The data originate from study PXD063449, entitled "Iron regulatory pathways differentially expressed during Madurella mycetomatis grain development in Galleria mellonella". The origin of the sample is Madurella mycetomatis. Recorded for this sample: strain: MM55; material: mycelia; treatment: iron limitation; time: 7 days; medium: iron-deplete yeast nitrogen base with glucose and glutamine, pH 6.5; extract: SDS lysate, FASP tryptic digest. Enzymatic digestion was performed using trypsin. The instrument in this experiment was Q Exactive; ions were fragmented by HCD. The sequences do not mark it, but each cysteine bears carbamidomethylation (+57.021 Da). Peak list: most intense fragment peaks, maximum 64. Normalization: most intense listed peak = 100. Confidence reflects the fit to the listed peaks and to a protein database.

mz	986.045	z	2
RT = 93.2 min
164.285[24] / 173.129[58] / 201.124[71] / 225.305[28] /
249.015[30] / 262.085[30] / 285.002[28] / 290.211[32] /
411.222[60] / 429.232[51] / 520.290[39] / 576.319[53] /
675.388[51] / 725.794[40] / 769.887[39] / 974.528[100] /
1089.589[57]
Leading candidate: SLLDLVQLDPTTVGCIVK
Assignment confidence: 0.90
Other possibilities: -
Mods: only the fixed ones; Elemental formula: C87H151N21O28S; Share of listed intensity explained: 56%; Bond coverage: 5 of 17; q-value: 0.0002; Protein: Transcription elongation factor SPT5 (MMYC01_202567, A0A175W4K2); Protein positions: 587-604; Taxon: Madurella mycetomatis; Measured neutral mass: 1970.075 Da; Residues whose order the peaks leave open: S1-L2, L3-D4, L5-D9, P10-T12, G14-K18
Peak identities: 173.13 is a2; 201.12 is b2; 411.22 is b4-H2O; 429.23 is b4; 576.32 is y5; 675.39 is y6; 974.53 is y9